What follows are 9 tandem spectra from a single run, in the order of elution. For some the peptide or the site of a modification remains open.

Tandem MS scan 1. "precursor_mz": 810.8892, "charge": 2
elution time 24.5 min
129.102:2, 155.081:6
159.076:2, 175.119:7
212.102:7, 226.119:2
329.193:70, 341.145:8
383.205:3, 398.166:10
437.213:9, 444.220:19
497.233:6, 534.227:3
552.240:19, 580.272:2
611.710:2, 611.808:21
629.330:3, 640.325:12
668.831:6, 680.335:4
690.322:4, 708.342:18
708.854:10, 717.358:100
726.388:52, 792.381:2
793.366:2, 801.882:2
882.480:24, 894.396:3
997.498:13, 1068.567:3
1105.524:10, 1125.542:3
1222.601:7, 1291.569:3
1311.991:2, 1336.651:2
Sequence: GEPGGPGADGVPGKDGPR selected as M+1
Probability: 99%
Modifications: none; Elemental formula: C67H106N22O25; Matched intensity: 93%; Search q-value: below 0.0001
Labelled peaks:
129.102:2 <?>, 155.081:6 <internal PG>
159.076:2 <a2>, 175.119:7 <y1>
212.102:7 <internal PGG>, 226.119:2 <internal PGA>
329.193:70 <y3>, 341.145:8 <b4>
383.205:3 <?>, 398.166:10 <b5>
437.213:9 <internal PGGPGA>, 444.220:19 <y4>
497.233:6 <internal PGADGV>, 534.227:3 <b7-H2O>
552.240:19 <b7>, 580.272:2 <b14-NH3++>
611.710:2 <?>, 611.808:21 <y13++>
629.330:3 <y6>, 640.325:12 <y14++>
668.831:6 <y15++>, 680.335:4 <?>
690.322:4 <?>, 708.342:18 <y16-H2O++>
708.854:10 <y16-NH3++>, 717.358:100 <y16++>
726.388:52 <y7>, 792.381:2 <?>
793.366:2 <?>, 801.882:2 <parent-NH3++>
882.480:24 <y9>, 894.396:3 <b11>
997.498:13 <y10>, 1068.567:3 <?>
1105.524:10 <?>, 1125.542:3 <y12>
1222.601:7 <y13>, 1291.569:3 <b15>
1311.991:2 <?>, 1336.651:2 <y15>

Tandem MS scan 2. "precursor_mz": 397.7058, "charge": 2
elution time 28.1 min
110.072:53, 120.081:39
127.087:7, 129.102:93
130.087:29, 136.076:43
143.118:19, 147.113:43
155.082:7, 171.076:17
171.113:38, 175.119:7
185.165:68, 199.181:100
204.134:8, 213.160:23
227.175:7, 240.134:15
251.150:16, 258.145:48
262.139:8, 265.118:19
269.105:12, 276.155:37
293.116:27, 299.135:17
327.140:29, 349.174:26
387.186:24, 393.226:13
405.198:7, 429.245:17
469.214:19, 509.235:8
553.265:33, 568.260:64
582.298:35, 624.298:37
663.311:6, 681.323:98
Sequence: LGAGFSDK
Probability: 99%
Modifications: none; Elemental formula: C35H55N9O12; Matched intensity: 39%; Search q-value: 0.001
Labelled peaks:
110.072:53 <?>, 120.081:39 <Imm-F>
127.087:7 <?>, 129.102:93 <y1-H2O>
130.087:29 <y1-NH3>, 136.076:43 <?>
143.118:19 <a2>, 147.113:43 <y1>
155.082:7 <?>, 171.076:17 <?>
171.113:38 <b2>, 175.119:7 <?>
185.165:68 <?>, 199.181:100 <?>
204.134:8 <?>, 213.160:23 <?>
227.175:7 <?>, 240.134:15 <?>
251.150:16 <?>, 258.145:48 <?>
262.139:8 <y2>, 265.118:19 <?>
269.105:12 <?>, 276.155:37 <?>
293.116:27 <?>, 299.135:17 <?>
327.140:29 <?>, 349.174:26 <y3>
387.186:24 <?>, 393.226:13 <?>
405.198:7 <?>, 429.245:17 <?>
469.214:19 <?>, 509.235:8 <?>
553.265:33 <y5>, 568.260:64 <?>
582.298:35 <?>, 624.298:37 <y6>
663.311:6 <y7-H2O>, 681.323:98 <y7>

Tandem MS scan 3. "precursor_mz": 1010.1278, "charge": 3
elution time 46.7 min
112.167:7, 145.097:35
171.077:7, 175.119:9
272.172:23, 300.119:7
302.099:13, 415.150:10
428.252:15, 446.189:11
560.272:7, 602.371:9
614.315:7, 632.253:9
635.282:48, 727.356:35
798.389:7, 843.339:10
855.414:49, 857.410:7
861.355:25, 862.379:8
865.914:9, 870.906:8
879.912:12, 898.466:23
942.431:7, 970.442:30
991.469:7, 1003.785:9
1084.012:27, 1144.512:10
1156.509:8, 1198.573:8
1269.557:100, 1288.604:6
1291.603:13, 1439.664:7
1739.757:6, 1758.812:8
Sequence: no peptide assigned

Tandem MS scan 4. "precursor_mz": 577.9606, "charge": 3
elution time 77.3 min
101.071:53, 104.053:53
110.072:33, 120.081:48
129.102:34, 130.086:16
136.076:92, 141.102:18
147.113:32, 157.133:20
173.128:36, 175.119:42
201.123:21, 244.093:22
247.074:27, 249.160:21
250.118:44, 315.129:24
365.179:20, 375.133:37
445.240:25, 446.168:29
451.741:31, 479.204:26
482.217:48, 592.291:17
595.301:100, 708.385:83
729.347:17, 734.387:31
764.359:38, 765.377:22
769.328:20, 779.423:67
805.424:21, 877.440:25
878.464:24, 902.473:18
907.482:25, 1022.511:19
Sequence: C[+39.9949]VVHIHTPAGAAVSAMK
Probability: 35%
Alternative assignments: anything else (65%)
Labelled peaks:
101.071:53 <?>, 104.053:53 <Imm-M>
110.072:33 <Imm-H>, 120.081:48 <?>
129.102:34 <y1-H2O>, 130.086:16 <y1-NH3>
136.076:92 <?>, 141.102:18 <?>
147.113:32 <y1>, 157.133:20 <?>
173.128:36 <?>, 175.119:42 <?>
201.123:21 <?>, 244.093:22 <?>
247.074:27 <?>, 249.160:21 <?>
250.118:44 <?>, 315.129:24 <?>
365.179:20 <b6++>, 375.133:37 <?>
445.240:25 <?>, 446.168:29 <?>
451.741:31 <y10++>, 479.204:26 <b4>
482.217:48 <?>, 592.291:17 <b5>
595.301:100 <?>, 708.385:83 <?>
729.347:17 <b6>, 734.387:31 <y8>
764.359:38 <?>, 765.377:22 <?>
769.328:20 <?>, 779.423:67 <?>
805.424:21 <y9>, 877.440:25 <?>
878.464:24 <?>, 902.473:18 <y10>
907.482:25 <?>, 1022.511:19 <?>

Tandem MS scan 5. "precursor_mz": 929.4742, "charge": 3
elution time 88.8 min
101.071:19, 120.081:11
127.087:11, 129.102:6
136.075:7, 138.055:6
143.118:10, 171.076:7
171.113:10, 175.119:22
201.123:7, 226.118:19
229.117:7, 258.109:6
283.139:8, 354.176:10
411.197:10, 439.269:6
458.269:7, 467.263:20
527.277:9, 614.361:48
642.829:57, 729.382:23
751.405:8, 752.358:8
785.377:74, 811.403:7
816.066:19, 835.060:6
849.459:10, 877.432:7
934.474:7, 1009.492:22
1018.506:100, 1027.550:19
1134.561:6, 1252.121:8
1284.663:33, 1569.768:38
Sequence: GLLGPQGQPGAAGIP[+15.9949]GDP[+15.9949]GSP[+15.9949]GKDGVP[+15.9949]GIR
Probability: 40%
Alternative assignments: anything else (60%)
Labelled peaks:
101.071:19 <Imm-Q>, 120.081:11 <?>
127.087:11 <?>, 129.102:6 <?>
136.075:7 <?>, 138.055:6 <?>
143.118:10 <a2>, 171.076:7 <internal P[+15.9949]G>
171.113:10 <b2>, 175.119:22 <y1>
201.123:7 <?>, 226.118:19 <internal PQ>
229.117:7 <?>, 258.109:6 <internal P[+15.9949]GS>
283.139:8 <internal GPQ>, 354.176:10 <internal QPGA>
411.197:10 <internal PQGQ>, 439.269:6 <?>
458.269:7 <y4>, 467.263:20 <internal PGAAGI>
527.277:9 <?>, 614.361:48 <y6>
642.829:57 <y13++>, 729.382:23 <y7>
751.405:8 <b8>, 752.358:8 <?>
785.377:74 <y16++>, 811.403:7 <?>
816.066:19 <?>, 835.060:6 <?>
849.459:10 <?>, 877.432:7 <?>
934.474:7 <?>, 1009.492:22 <y22-H2O++>
1018.506:100 <y22++>, 1027.550:19 <y10>
1134.561:6 <?>, 1252.121:8 <y27++>
1284.663:33 <y13>, 1569.768:38 <y16>

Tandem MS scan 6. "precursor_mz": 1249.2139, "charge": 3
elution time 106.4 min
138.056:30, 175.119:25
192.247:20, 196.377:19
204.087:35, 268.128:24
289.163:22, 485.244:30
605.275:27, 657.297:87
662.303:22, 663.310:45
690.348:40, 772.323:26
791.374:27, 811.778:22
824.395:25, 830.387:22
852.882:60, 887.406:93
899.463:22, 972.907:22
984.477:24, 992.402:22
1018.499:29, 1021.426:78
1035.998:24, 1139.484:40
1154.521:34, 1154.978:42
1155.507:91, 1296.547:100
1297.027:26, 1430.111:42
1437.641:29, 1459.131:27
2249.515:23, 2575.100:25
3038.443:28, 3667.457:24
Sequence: GPQGHQGPAGPP[+15.9949]GP[+15.9949]P[+15.9949]GPP[+15.9949]GPP[+15.9949]GVSGGGYDFGYDGDFYR
Probability: 35%
Alternative assignments: anything else (65%)
Labelled peaks:
138.056:30 <?>, 175.119:25 <y1>
192.247:20 <?>, 196.377:19 <?>
204.087:35 <?>, 268.128:24 <internal GPP[+15.9949]>
289.163:22 <?>, 485.244:30 <y3>
605.275:27 <b6>, 657.297:87 <y5>
662.303:22 <b7>, 663.310:45 <?>
690.348:40 <?>, 772.323:26 <y6>
791.374:27 <?>, 811.778:22 <?>
824.395:25 <b18++>, 830.387:22 <b9>
852.882:60 <b19++>, 887.406:93 <b10>
899.463:22 <?>, 972.907:22 <y18++>
984.477:24 <b11>, 992.402:22 <y8>
1018.499:29 <?>, 1021.426:78 <y19++>
1035.998:24 <b23++>, 1139.484:40 <y9>
1154.521:34 <b13>, 1154.978:42 <y22++>
1155.507:91 <?>, 1296.547:100 <y25++>
1297.027:26 <?>, 1430.111:42 <y28++>
1437.641:29 <b16>, 1459.131:27 <?>
2249.515:23 <?>, 2575.100:25 <y25-NH3>
3038.443:28 <?>, 3667.457:24 <?>

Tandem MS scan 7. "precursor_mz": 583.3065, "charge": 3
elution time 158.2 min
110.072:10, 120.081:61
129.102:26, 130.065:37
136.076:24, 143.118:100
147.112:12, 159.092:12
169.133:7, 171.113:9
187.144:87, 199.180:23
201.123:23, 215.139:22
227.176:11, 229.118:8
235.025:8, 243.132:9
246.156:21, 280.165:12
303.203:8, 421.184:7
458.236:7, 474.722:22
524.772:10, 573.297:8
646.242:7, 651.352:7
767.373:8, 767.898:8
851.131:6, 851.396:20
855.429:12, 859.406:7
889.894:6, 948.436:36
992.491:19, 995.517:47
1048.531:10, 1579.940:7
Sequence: IILTWTAPGDNFDVGK selected as M+1
Probability: 90%
Modifications: none; Elemental formula: C81H123N19O24; Matched intensity: 30%; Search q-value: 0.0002
Labelled peaks:
110.072:10 <?>, 120.081:61 <Imm-F>
129.102:26 <y1-H2O>, 130.065:37 <?>
136.076:24 <?>, 143.118:100 <?>
147.112:12 <y1>, 159.092:12 <Imm-W>
169.133:7 <?>, 171.113:9 <?>
187.144:87 <?>, 199.180:23 <a2>
201.123:23 <?>, 215.139:22 <?>
227.176:11 <b2>, 229.118:8 <?>
235.025:8 <?>, 243.132:9 <?>
246.156:21 <?>, 280.165:12 <?>
303.203:8 <y3>, 421.184:7 <?>
458.236:7 <?>, 474.722:22 <y9++>
524.772:10 <?>, 573.297:8 <?>
646.242:7 <internal PGDNFD>, 651.352:7 <?>
767.373:8 <?>, 767.898:8 <?>
851.131:6 <?>, 851.396:20 <y8>
855.429:12 <?>, 859.406:7 <?>
889.894:6 <?>, 948.436:36 <y9>
992.491:19 <?>, 995.517:47 <?>
1048.531:10 <?>, 1579.940:7 <?>

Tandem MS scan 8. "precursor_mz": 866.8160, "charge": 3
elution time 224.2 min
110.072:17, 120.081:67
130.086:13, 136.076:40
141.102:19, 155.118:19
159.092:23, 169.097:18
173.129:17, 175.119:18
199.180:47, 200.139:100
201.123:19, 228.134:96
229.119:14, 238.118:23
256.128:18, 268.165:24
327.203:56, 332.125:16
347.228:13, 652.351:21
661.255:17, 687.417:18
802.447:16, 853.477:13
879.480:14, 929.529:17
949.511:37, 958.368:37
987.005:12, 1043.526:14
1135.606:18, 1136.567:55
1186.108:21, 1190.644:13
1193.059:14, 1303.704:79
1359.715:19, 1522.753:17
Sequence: IIDLGLNNLNTLPASVFNNQVSLK selected as M+1
Probability: 85%
Alternative assignments: anything else (15%)
Modifications: none; Elemental formula: C116H193N31O36; Matched intensity: 32%; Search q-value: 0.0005
Labelled peaks:
110.072:17 <?>, 120.081:67 <Imm-F>
130.086:13 <y1-NH3>, 136.076:40 <?>
141.102:19 <?>, 155.118:19 <?>
159.092:23 <?>, 169.097:18 <?>
173.129:17 <?>, 175.119:18 <?>
199.180:47 <a2>, 200.139:100 <?>
201.123:19 <?>, 228.134:96 <?>
229.119:14 <?>, 238.118:23 <internal PAS-H2O>
256.128:18 <internal PAS>, 268.165:24 <?>
327.203:56 <?>, 332.125:16 <?>
347.228:13 <y3>, 652.351:21 <y12++>
661.255:17 <?>, 687.417:18 <?>
802.447:16 <y7>, 853.477:13 <b8>
879.480:14 <?>, 929.529:17 <?>
949.511:37 <y8>, 958.368:37 <?>
987.005:12 <?>, 1043.526:14 <?>
1135.606:18 <y10>, 1136.567:55 <?>
1186.108:21 <?>, 1190.644:13 <?>
1193.059:14 <?>, 1303.704:79 <y12>
1359.715:19 <?>, 1522.753:17 <?>

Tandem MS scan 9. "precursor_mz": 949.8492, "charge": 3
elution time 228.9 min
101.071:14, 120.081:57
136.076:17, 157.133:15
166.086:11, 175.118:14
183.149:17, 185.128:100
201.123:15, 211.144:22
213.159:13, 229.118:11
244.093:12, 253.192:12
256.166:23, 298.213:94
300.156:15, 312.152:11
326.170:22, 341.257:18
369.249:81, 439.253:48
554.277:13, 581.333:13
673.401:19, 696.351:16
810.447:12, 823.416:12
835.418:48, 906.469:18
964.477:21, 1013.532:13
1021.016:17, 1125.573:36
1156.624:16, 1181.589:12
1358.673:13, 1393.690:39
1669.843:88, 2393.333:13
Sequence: LALAIDPLLDAAPVDMAAFQHGSLLQR selected as M+1
Probability: 90%
Modifications: none; Elemental formula: C128H208N34O37S; Matched intensity: 76%; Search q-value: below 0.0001
Labelled peaks:
101.071:14 <Imm-Q>, 120.081:57 <Imm-F>
136.076:17 <?>, 157.133:15 <a2>
166.086:11 <?>, 175.118:14 <y1>
183.149:17 <internal PL-CO>, 185.128:100 <b2>
201.123:15 <internal SL>, 211.144:22 <internal PL>
213.159:13 <?>, 229.118:11 <internal ID>
244.093:12 <?>, 253.192:12 <?>
256.166:23 <internal ALA>, 298.213:94 <b3>
300.156:15 <internal AID>, 312.152:11 <internal PVD>
326.170:22 <internal IDP>, 341.257:18 <?>
369.249:81 <b4>, 439.253:48 <internal IDPL>
554.277:13 <?>, 581.333:13 <?>
673.401:19 <y6>, 696.351:16 <?>
810.447:12 <y7>, 823.416:12 <?>
835.418:48 <y15++>, 906.469:18 <y17++>
964.477:21 <?>, 1013.532:13 <?>
1021.016:17 <?>, 1125.573:36 <y21++>
1156.624:16 <y10>, 1181.589:12 <?>
1358.673:13 <y12>, 1393.690:39 <?>
1669.843:88 <y15>, 2393.333:13 <?>

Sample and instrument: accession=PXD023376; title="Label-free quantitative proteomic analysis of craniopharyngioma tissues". Source organism: Homo sapiens. Conditions of this sample: material: tumor tissue; clinical group: papillary craniopharyngioma. Protease for the digest: trypsin. Precursors were fragmented using HCD; instrument: Q Exactive Plus.